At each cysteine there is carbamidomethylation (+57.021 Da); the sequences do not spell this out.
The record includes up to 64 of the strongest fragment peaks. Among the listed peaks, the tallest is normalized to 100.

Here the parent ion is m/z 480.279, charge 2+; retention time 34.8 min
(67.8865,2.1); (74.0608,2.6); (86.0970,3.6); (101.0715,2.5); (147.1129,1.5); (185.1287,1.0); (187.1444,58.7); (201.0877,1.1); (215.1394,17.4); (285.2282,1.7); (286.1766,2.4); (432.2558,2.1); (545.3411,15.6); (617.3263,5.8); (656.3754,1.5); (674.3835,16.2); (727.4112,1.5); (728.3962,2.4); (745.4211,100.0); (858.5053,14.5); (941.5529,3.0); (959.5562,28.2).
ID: TLAEIREK (confident)
Mods: none
Molecular formula: C41H74N12O14
Matched intensity: 95%
Cleavages seen: 6 of 7
Neutral mass: 958.543 Da
Residues whose order the peaks leave open: R6-E7
Peak labels:
(67.8865,2.1) "n/a"; (74.0608,2.6) "a1+"; (86.0970,3.6) "imm L/I"; (101.0715,2.5) "n/a"; (147.1129,1.5) "y1+"; (185.1287,1.0) "internal-LA"; (187.1444,58.7) "a2+"; (201.0877,1.1) "internal-AE"; (215.1394,17.4) "b2+"; (285.2282,1.7) "n/a"; (286.1766,2.4) "b3+"; (432.2558,2.1) "y3+"; (545.3411,15.6) "y4+"; (617.3263,5.8) "n/a"; (656.3754,1.5) "y5-H2O+"; (674.3835,16.2) "y5+"; (727.4112,1.5) "y6-H2O+"; (728.3962,2.4) "y6-NH3+"; (745.4211,100.0) "y6+"; (858.5053,14.5) "y7+"; (941.5529,3.0) "n/a"; (959.5562,28.2) "p+".

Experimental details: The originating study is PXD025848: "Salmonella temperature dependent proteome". The specimen is from Salmonella enterica subsp. enterica serovar Typhimurium str. 14028S. Sample conditions: strain: 14028s (NCTC 12023); genotype: wild type; material: whole cell lysate; treatment: growth temperature 20 °C; medium: LB medium. enzyme=trypsin. The mass spectrometer was Q Exactive.